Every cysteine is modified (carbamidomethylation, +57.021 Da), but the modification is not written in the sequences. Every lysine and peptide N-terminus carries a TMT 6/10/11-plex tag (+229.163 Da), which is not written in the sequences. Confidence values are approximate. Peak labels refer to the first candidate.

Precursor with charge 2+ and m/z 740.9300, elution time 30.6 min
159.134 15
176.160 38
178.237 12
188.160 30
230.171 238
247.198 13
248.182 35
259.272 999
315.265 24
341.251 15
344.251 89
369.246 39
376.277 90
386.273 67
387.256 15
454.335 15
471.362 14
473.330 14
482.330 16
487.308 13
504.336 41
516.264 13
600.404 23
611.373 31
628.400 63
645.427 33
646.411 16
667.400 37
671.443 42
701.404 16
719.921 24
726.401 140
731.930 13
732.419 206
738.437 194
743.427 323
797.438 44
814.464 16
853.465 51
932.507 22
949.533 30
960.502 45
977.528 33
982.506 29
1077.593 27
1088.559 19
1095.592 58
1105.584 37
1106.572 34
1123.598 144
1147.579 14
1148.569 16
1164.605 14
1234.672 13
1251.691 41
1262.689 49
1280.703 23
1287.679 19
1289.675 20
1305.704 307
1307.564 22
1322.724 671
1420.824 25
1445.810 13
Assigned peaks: [(230.171, "cleaved tag"), (376.277, "y(1)"), (386.273, "b(1)"), (471.362, "a(2)"), (482.330, "b(2)-NH3"), (487.308, "y(2)-NH3"), (504.336, "y(2)"), (600.404, "a(3)"), (611.373, "b(3)-NH3"), (628.400, "b(3)"), (667.400, "y(3)"), (726.401, "b(4)-NH3"), (731.930, "prec-H2O(2+)"), (732.419, "prec-NH3(2+)"), (738.437, "y(4)"), (743.427, "b(4)"), (797.438, "b(5)-NH3"), (814.464, "b(5)"), (853.465, "y(5)"), (949.533, "a(6)"), (960.502, "b(6)-NH3"), (977.528, "b(6)"), (982.506, "y(6)"), (1077.593, "a(7)"), (1088.559, "b(7)-NH3"), (1095.592, "y(7)"), (1105.584, "b(7)")]
Match: RIEDAYQK - confident
Molecular formula: C60[13C]8H111N15[15N]2O19
Precursor error: +0.2 ppm
Bond coverage: 7 of 7
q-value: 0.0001
From protein: 2-oxoglutarate dehydrogenase E1 component (odhA, P23129)
Location: 517-524
Order taken from the database: none

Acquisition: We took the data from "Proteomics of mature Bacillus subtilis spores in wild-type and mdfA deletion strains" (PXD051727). The biological material was derived from Bacillus subtilis PY79. The sample: strain: PY79; material: mature spores; extract: high pH reversed-phase peptide fraction; fraction: 4. Enzyme used for proteolysis: trypsin. Measurements were performed with Orbitrap Fusion as the instrument.